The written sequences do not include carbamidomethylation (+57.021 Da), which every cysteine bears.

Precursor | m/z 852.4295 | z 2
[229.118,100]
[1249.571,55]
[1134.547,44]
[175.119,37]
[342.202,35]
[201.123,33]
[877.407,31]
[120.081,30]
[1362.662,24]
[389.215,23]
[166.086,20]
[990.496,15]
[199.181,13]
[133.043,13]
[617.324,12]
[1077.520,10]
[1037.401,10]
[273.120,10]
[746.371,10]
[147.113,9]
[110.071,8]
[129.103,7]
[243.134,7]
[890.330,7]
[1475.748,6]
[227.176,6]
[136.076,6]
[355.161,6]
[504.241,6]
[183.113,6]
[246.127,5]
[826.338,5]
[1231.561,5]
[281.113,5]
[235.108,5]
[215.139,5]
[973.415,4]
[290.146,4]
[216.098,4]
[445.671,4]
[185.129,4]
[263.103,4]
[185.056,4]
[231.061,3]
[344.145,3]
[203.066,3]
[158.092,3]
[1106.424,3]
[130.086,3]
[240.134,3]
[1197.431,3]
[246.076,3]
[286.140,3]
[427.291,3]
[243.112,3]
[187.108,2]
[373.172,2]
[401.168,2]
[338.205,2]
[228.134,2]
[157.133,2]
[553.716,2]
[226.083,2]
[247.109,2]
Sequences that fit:
1) VELLDGSIMELDVDR 0.99
Modified residues: none; Formula: C72H122N18O27S; Monoisotopic mass: 1702.8448 Da; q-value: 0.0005; Precursor neutral mass: 1702.844 Da
Peak assignments: {"229.118": "b2", "1249.571": "y11", "1134.547": "y10", "175.119": "y1", "342.202": "b3", "201.123": "a2", "877.407": "y7", "1362.662": "y12", "389.215": "y3", "990.496": "y8", "199.181": "LL-CO internal", "617.324": "y5", "1077.520": "y9", "273.120": "y2-NH3", "746.371": "y6", "243.134": "EL internal", "1475.748": "y13", "227.176": "LL internal", "504.241": "y4", "1231.561": "y11-H2O", "215.139": "EL-CO internal", "290.146": "y2", "158.092": "y1-NH3", "286.140": "LDG internal", "373.172": "LDGS internal"}

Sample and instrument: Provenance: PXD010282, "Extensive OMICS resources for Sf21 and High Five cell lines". The study covers Spodoptera frugiperda and Trichoplusia ni. Digestion protease: trypsin. Where isotope peaks gave a fragment's charge, it was converted to its singly charged m/z.